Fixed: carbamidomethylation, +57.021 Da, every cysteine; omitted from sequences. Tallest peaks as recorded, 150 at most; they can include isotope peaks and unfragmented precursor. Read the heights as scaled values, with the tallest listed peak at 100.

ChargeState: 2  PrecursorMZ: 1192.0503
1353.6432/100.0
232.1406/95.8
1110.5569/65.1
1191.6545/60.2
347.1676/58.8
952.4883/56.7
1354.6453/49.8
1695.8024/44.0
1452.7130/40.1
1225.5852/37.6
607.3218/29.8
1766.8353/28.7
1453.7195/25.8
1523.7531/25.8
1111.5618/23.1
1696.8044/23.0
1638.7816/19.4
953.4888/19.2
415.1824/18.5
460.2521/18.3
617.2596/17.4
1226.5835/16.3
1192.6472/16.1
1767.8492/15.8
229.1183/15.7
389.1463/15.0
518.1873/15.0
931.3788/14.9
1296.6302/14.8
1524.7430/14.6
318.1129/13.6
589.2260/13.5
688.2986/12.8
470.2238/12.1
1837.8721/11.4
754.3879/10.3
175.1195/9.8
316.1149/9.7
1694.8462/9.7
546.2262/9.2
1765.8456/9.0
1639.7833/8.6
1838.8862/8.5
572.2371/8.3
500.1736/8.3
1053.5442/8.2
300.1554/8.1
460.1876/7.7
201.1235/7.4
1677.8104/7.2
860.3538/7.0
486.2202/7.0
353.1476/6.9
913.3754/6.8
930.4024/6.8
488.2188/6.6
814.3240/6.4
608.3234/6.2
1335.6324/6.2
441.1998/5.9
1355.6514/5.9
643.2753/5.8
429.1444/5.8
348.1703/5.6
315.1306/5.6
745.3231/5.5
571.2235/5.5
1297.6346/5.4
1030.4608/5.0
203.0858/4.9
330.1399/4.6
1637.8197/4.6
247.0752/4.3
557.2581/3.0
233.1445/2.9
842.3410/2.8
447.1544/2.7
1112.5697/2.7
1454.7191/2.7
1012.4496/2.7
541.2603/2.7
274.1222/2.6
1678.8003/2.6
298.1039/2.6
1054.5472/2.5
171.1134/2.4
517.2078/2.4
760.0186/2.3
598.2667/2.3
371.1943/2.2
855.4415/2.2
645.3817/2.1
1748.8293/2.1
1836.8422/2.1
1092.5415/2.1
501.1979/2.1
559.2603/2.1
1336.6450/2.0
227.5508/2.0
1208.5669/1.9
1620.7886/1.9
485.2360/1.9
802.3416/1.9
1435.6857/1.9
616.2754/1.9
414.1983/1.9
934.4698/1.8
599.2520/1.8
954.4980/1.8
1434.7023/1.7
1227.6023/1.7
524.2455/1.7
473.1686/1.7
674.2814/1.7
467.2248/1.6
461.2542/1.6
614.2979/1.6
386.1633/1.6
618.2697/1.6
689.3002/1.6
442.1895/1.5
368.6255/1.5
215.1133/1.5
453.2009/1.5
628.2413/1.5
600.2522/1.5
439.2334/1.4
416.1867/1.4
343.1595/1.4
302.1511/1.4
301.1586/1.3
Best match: EMREAESAFVTAQ[Deamidated]AERSAADGR, 0.55
Precursor neutral mass: 2382.086 Da
Labelled peaks: y2 = 232.14; y3 = 347.17; y17 = 1766.84; y17 iso1 = 1767.85; y18 = 1837.87; y1 = 175.12; y18 iso1 = 1838.89; y3 iso1 = 348.17; internal AADG = 315.13; y3-NH3 = 330.14; y2 iso1 = 233.14; y17-H2O = 1748.83; y2-NH3 = 215.11

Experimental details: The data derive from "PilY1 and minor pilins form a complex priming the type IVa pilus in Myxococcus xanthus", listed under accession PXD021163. This sample is of Myxococcus xanthus DK 1622 origin. Digest: trypsin. Measured on Q Exactive.